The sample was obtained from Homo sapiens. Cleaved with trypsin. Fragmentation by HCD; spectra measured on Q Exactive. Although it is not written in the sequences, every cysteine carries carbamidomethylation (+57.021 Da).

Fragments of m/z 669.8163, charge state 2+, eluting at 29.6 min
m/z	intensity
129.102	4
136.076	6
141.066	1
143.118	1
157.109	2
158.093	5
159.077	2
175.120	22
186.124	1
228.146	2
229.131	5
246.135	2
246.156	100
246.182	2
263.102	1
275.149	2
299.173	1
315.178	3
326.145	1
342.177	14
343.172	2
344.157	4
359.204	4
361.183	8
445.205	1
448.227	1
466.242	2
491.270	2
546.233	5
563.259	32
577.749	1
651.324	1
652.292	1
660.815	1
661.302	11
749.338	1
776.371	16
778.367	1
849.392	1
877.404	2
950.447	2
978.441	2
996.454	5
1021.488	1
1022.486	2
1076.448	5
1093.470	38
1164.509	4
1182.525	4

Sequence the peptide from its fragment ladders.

The precursor has m/z 669.8163 and charge 2+, which gives a neutral mass of 1337.618 Da.

y series, C-terminal residue first, counted from water plus a proton (19.018):
y1 175.120: +156.102 = R
y2 246.156: +71.036 = A
y3 361.183: +115.027 = possibly D
y ion 776.371: +415.188 = a gap of unknown composition
y ion 1182.525: +406.154 = a gap of unknown composition
Subtract the last y ion from the whole peptide (MH+): 156.10 = R

b series read N-terminus first; origin at a proton (1.007):
b ion 448.227: +447.220 = a gap of unknown composition
b ion 563.259: +115.032 = D
b ion 749.338: +186.079 = W
b ion 877.404: +128.066 = a gap that fits Q, or A + G (order open)
b ion 978.441: +101.037 = T
b ion 1093.470: +115.029 = possibly D
b ion 1164.509: +71.039 = A
From the last b ion up to MH+ less water: 156.11 = R

Joining the ladders at b 448.227 and y 1182.525: 291.12 = a gap that fits Q + Y (order open)

So far the sequence reads R<gap 291.12>DW<gap 128.066>T<gap 115.029>AR, with masses in place of the unread parts.

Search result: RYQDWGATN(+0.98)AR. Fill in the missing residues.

- YQ: calculated 291.122, observed 291.12
- GA: calculated 128.059, observed 128.066
- N(+0.98): calculated 115.027, observed 115.029
The peptide's calculated mass is 1337.611 Da.

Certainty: 0.99
Explained peaks:
175.120 y1 +R
246.156 y2 +A
361.183 y3 +N(+0.98)
776.371 y7
1182.525 y10 +YQD
448.227 b3 +RYQ
563.259 b4 +D
749.338 b5 +W
877.404 b7 +GA
978.441 b8 +T
1093.470 b9 +N(+0.98)
1164.509 b10 +A
157.109 y1-H2O
158.093 y1-NH3
228.146 y2-H2O
229.131 y2-NH3
343.172 y3-H2O
344.157 y3-NH3
445.205 y4-NH3
546.233 b4-NH3
1076.448 b9-NH3
950.447 a8
660.815 prec-H2O++
661.302 prec-NH3++
136.076 imm Y